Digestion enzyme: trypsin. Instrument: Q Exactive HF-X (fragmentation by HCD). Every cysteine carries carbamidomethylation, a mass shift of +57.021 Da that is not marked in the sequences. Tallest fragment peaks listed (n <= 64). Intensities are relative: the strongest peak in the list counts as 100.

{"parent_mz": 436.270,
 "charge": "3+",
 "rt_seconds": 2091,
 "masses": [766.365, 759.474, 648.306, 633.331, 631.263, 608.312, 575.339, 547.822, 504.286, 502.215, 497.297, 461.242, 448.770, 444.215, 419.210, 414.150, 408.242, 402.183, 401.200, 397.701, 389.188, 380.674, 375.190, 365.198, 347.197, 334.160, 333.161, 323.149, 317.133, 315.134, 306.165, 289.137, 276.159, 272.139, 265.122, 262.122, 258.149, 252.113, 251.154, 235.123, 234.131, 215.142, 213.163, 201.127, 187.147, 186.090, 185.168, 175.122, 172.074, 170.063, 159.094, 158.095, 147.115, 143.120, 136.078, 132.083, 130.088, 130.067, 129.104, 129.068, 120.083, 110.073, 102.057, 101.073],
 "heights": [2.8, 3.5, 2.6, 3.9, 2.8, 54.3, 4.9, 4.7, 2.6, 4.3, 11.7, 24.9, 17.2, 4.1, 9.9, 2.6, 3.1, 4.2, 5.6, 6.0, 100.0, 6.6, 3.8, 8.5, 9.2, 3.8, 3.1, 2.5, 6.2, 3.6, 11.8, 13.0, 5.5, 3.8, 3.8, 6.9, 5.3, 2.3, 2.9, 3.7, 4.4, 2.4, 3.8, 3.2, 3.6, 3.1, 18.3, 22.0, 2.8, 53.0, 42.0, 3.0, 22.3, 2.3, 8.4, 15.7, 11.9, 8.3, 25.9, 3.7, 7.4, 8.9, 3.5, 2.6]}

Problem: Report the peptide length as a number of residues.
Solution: Number of residues: 11.

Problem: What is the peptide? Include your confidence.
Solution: VITPHLEEIKK, 0.99

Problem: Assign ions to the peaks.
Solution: 129.10 = y1-H2O, 147.12 = y1, 185.17 = a2, 448.77 = y7^2, 130.09 = y1-NH3, 497.30 = y8^2, 110.07 = imm(H), 547.82 = y9^2, 213.16 = b2, 102.06 = imm(E), 759.47 = y6

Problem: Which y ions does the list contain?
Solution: y1, y6, y7, y8 and y9.

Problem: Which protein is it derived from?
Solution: Endolytic murein transglycosylase (mltG, A0A1D2LB22, Brochothrix thermosphacta), residues 213 to 223 (not unique: other genes encoding it, 1).

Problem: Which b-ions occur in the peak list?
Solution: b2.

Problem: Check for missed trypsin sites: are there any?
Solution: The peptide has 1, after K10.